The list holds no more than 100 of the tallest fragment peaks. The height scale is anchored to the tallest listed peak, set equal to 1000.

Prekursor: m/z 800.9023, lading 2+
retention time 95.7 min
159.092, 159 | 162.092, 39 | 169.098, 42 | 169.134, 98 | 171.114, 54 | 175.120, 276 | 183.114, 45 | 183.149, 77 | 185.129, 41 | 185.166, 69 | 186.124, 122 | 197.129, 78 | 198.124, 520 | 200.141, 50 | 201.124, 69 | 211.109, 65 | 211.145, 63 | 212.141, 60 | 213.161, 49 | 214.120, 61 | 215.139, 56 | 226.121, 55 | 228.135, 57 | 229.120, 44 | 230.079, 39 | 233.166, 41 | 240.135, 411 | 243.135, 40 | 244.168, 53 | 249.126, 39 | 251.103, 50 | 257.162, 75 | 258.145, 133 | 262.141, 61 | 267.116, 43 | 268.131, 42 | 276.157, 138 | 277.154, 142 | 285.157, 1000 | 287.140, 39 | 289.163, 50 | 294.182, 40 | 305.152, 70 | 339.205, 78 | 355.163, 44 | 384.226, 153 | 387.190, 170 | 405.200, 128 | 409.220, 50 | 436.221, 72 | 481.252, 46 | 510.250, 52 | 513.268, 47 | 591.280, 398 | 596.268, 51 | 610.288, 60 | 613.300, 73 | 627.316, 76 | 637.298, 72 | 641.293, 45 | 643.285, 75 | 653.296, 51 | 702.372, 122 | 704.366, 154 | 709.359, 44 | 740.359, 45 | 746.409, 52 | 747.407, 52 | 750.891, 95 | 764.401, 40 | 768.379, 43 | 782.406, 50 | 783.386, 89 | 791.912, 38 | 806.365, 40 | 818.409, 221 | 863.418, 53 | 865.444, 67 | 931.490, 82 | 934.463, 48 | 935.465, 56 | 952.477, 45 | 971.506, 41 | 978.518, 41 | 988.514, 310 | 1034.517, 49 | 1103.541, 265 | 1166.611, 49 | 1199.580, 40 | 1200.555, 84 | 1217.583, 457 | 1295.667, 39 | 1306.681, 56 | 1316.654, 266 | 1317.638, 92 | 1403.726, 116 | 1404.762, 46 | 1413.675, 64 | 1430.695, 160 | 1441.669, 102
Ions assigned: y2 +EK (276.157), y3 +E (405.200), y4 +W (591.280), y5 +L (704.366), y6 +N (818.409), y7 +L (931.490), y8 +G (988.514), y9 +D (1103.541), y10 +N (1217.583), y11 +V (1316.654), y12 +N (1430.695), b1 +(cam)-L (171.114), b2 +N (285.157), b3 +V (384.226), b5 +ND (613.300), y2-H2O (258.145), y3-H2O (387.190), y10-H2O (1199.580), y10-NH3 (1200.555), y12-NH3 (1413.675), b2-NH3 (268.131), b5-NH3 (596.268), b6-NH3 (653.296), a2 (257.162), internal NV-CO (186.124), internal LN-CO (200.141), internal NV (214.120), internal LN (228.135), internal ND (230.079), immonium W (159.092)
Rank 1: (cam)-LNVNDGLNLWEEK (confidence 0.80)

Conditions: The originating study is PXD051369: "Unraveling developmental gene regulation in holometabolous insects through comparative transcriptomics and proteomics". Species of origin: Bombyx mori. Sample conditions: material: whole animal; time: pupa, day 3 post-pupation; stage: pupa. The peptides come from proteins digested with trypsin. MS/MS on Orbitrap Exploris 480, fragmentation by HCD.